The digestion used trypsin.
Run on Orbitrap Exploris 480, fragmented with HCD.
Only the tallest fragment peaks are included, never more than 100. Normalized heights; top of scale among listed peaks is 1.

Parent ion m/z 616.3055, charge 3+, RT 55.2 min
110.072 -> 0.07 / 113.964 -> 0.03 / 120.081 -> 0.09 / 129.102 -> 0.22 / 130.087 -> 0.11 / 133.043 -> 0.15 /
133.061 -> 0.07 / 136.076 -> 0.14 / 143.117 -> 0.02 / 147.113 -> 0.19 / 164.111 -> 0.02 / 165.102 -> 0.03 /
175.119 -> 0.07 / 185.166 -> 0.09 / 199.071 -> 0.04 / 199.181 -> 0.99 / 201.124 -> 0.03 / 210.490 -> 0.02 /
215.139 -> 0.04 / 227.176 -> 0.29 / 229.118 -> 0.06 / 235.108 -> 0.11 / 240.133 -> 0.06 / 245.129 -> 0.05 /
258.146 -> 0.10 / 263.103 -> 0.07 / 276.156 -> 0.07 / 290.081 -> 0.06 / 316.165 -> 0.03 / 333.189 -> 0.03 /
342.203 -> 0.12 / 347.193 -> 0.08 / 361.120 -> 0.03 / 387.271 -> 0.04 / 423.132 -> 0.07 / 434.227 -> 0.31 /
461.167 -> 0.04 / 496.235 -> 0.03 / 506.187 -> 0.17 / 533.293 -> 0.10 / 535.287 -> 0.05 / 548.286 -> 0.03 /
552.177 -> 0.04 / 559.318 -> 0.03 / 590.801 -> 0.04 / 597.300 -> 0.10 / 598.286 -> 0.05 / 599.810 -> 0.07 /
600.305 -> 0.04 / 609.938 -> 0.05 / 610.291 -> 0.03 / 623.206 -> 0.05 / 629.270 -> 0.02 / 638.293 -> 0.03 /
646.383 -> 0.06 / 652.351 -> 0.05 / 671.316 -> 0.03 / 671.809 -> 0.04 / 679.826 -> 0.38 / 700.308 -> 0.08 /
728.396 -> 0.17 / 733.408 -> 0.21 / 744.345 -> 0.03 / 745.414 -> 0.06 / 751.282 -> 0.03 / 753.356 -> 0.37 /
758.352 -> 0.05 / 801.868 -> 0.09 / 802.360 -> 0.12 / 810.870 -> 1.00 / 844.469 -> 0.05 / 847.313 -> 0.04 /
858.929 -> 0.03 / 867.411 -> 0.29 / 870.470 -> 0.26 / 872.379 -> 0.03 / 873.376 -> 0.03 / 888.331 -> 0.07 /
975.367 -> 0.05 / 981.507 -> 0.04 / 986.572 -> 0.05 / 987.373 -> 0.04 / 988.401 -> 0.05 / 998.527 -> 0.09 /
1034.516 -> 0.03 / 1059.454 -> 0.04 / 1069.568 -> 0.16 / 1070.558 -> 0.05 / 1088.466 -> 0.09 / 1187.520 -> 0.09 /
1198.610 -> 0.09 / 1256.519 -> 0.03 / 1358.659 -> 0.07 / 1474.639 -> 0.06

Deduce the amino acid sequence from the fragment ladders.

The precursor, m/z 616.3055 with charge state 3+, has neutral mass 1845.895 Da.

From a start of water plus a proton (19.018), the y ions read from the C-terminal end:
y1 147.113: +128.095 = K
y2 276.156: +129.043 = E
y3 347.193: +71.037 = A
y4 434.227: +87.034 = S
y5 533.293: +99.066 = V
y6 646.383: +113.090 = L/I
y7 733.408: +87.025 = S
y8 870.470: +137.062 = H
y9 998.527: +128.057 = Q
y10 1069.568: +71.041 = A
y11 1198.610: +129.042 = E
y12 1358.659: +160.049 = C(+57.02)
Interval from the last y ion to the full peptide (MH+): 488.24 = residues left unassigned

b ladder as read from the N-terminus, with a proton (1.007) as the base:
b2 227.176: +226.169 = possibly L/I + L/I
b3 342.203: +115.027 = D

Between the cleavages of b 342.203 and y 1358.659, by the precursor mass: 147.05 = F

What the steps support is <226.169>DFC(cam)EAQHSLVSAEK; they leave the rest open. I and L are not distinguished.

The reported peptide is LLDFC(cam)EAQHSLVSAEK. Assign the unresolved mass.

- LL: calculated 226.168, observed 226.169
The whole peptide comes to 1845.893 Da, against 1845.895 measured.

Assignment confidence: near certain, 99%
Marked peaks:
y1 +K	147.113
y2 +E	276.156
y3 +A	347.193
y4 +S	434.227
y5 +V	533.293
y6 +L	646.383
y7 +S	733.408
y8 +H	870.470
y9 +Q	998.527
y10 +A	1069.568
y10^2+	535.287
y11 +E	1198.610
y11^2+	599.810
y12 +C(cam)	1358.659
y12^2+	679.826
y13^2+ +F	753.356
y14^2+ +D	810.870
y15^2+ +L	867.411
b2 +LL	227.176
b3 +D	342.203
y1-H2O	129.102
y1-NH3	130.087
y2-H2O	258.146
y9-NH3	981.507
y11-H2O^2+	590.801
y12-NH3^2+	671.316
y13-H2O^2+	744.345
y14-H2O^2+	801.868
y14-NH3^2+	802.360
a2	199.181
SL internal	201.124
LD internal	229.118
DF-CO internal	235.108
DF internal	263.103
C(cam)E internal	290.081
C(cam)EA internal	361.120
DFC(cam) internal	423.132
DFC(cam)E internal	552.177
Imm-H	110.072
Imm-F	120.081
Imm-C(cam)	133.043